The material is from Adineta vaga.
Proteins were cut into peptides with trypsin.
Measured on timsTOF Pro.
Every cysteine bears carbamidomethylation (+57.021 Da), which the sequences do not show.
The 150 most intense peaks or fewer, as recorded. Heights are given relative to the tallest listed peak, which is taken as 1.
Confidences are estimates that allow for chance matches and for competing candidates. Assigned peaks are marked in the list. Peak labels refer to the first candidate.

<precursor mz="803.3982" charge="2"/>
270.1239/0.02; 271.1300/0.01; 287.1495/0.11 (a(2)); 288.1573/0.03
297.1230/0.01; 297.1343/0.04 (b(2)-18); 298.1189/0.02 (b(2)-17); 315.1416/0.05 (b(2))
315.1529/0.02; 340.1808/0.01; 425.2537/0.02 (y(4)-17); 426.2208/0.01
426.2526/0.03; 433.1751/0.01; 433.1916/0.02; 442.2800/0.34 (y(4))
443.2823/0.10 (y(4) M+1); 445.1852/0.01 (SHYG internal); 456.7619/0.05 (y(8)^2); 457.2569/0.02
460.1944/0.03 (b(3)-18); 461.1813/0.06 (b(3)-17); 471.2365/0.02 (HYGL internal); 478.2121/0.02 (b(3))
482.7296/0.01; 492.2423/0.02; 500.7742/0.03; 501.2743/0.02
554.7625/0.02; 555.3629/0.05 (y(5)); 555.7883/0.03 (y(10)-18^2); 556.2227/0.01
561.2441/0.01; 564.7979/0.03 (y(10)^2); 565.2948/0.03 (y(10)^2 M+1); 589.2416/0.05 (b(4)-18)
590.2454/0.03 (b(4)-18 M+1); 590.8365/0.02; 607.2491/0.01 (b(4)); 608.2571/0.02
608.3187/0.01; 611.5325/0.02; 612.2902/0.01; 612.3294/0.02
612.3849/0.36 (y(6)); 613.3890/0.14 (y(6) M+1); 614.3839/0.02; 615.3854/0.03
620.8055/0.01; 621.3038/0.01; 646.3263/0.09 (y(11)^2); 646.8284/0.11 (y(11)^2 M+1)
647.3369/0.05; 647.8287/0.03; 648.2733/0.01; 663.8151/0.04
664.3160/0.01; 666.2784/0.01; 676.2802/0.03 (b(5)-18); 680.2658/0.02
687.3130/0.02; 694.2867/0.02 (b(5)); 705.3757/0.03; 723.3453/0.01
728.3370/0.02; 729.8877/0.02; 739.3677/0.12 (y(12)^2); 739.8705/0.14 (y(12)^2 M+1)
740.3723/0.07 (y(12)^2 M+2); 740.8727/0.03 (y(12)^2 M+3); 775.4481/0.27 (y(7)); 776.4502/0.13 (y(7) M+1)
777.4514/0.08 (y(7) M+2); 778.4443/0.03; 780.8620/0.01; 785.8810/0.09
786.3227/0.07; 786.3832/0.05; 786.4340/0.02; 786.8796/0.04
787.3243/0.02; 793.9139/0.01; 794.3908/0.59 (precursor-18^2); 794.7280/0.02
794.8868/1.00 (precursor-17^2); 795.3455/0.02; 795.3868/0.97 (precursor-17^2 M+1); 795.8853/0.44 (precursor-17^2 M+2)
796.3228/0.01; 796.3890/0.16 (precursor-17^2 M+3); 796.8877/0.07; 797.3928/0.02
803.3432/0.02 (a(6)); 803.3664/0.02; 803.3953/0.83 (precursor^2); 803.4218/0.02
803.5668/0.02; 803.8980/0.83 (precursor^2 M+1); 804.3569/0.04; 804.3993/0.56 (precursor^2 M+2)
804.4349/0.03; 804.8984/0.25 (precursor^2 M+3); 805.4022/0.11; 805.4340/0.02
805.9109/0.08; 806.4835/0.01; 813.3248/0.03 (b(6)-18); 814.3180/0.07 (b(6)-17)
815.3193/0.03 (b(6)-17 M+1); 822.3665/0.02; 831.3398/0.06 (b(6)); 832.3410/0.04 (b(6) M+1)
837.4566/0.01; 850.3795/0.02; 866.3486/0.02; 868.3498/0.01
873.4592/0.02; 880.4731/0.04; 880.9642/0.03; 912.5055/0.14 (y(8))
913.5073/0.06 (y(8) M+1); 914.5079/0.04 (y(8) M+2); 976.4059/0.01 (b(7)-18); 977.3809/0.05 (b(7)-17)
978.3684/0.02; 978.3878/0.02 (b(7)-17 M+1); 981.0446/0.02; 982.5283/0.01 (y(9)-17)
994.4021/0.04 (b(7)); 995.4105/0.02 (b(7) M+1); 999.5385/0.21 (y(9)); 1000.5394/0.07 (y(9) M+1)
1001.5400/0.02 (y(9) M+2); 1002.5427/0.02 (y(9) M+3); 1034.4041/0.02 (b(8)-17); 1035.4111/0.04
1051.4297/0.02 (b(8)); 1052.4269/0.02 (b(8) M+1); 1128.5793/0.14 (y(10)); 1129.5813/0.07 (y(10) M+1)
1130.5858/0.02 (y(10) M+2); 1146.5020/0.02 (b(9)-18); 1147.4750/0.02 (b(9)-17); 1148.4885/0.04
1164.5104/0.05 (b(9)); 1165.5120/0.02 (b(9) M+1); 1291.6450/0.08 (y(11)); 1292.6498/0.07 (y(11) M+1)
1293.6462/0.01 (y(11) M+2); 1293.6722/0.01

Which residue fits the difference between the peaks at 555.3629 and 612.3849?
The interval measures 57.0220 and matches glycine (G), residue mass 57.0215.

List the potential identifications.
QWYESHYGLPLGR
ID confidence: secure, 99%
Alternative assignments: none

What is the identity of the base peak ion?
The ion at m/z 794.8868 is precursor-17^2, corresponding to the whole peptide after loss of ammonia.